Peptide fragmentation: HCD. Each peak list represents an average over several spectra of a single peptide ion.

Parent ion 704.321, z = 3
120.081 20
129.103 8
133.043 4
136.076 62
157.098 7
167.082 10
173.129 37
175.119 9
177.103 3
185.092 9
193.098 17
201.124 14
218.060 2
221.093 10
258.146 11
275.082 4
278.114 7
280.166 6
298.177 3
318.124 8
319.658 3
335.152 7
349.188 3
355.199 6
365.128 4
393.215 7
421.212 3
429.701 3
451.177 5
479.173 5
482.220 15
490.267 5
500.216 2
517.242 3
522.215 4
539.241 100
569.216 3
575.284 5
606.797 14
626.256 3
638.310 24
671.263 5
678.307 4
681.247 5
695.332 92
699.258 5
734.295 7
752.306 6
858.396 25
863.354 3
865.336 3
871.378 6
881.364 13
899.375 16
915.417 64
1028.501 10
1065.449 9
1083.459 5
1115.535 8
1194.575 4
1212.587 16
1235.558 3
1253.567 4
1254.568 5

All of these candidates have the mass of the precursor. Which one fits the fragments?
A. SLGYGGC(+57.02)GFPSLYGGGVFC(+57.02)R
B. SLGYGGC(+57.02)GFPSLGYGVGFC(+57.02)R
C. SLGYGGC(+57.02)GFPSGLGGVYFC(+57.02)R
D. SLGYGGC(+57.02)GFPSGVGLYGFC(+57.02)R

Best fit: B
Compare the matched b and y ions: 17 for A, 21 for B, 16 for C and 14 for D.

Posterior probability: 99%
Assignments: 120.081: imm(F) | 129.103: int. GV-CO | 133.043: imm(C(cam)) | 136.076: imm(Y) | 157.098: int. GV | 167.082: int. PS-H2O | 173.129: a2 | 175.119: y1 | 185.092: int. PS | 193.098: int. GY-CO | 201.124: b2 | 218.060: int. GC(+57.02) | 221.093: int. GY | 258.146: b3 | 275.082: int. GGC(+57.02) | 278.114: int. GYG | 280.166: int. PSL-H2O | 298.177: int. PSL | 318.124: y2-NH3 | 319.658: y5++ | 335.152: y2 | 355.199: int. PSLG | 365.128: int. C(+57.02)GF | 393.215: a4 | 421.212: b4 | 429.701: y7++ | 482.220: y3 | 517.242: b6-H2O | 522.215: y4-NH3 | 539.241: y4 | 575.284: int. PSLGYG | 606.797: y11++ | 638.310: y5 | 678.307: y6-NH3 | 695.332: y6 | 734.295: b8-H2O | 752.306: b8 | 858.396: y7 | 871.378: a9 | 881.364: b9-H2O | 899.375: b9 | 915.417: y8 | 1028.501: y9 | 1065.449: b11-H2O | 1083.459: b11 | 1115.535: y10 | 1194.575: y11-H2O | 1212.587: y11 | 1235.558: b13-H2O | 1253.567: b13 | 1254.568: b13 13C